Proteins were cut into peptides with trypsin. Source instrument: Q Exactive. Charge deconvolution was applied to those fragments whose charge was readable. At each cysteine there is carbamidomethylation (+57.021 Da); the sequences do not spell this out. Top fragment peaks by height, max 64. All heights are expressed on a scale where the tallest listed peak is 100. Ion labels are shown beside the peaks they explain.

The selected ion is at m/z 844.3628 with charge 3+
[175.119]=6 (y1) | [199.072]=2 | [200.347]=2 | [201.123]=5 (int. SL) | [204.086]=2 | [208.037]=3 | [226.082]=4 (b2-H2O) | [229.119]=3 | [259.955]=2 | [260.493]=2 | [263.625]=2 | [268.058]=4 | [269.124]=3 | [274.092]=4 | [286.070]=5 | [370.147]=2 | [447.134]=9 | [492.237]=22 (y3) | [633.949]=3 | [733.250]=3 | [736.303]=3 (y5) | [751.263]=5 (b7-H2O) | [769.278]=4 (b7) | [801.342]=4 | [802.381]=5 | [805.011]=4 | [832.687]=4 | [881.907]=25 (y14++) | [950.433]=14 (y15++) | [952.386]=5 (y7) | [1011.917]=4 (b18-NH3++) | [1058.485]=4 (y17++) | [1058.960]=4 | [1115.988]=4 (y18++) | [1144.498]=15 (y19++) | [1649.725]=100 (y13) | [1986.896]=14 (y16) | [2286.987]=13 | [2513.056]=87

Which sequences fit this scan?
#1 ENGDESHLPERDSLSEEDWMR, 99%

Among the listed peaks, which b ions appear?
b7.

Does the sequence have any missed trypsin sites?
After R11; 1 in total.

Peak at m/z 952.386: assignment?
m/z: 952.386 | Ion: y7 | Description: the last 7 residues (SEEDWMR), charge 1+